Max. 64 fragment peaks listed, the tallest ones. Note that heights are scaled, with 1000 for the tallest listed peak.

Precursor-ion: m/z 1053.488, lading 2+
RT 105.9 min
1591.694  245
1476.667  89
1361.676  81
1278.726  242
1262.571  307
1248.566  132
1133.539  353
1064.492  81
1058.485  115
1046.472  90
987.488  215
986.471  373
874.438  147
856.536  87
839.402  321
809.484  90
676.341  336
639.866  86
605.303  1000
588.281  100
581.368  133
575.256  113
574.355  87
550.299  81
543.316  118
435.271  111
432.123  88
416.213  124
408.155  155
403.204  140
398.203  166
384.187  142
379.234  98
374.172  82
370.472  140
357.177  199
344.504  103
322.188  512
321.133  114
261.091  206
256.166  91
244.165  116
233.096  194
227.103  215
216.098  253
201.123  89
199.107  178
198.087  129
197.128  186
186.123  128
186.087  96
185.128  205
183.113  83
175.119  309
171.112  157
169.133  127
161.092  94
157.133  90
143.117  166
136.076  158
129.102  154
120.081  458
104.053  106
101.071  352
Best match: unassigned
Precursor neutral mass: 2104.961 Da

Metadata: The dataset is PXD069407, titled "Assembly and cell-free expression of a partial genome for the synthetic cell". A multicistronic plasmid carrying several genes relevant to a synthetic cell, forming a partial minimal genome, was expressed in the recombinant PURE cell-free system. Sample details: material: cell-free expression reaction (PURE system); time: 16 h at 37 °C; extract: tryptic digest. Proteins were proteolysed with trypsin. The mass spectrometer used for acquisition was Q Exactive.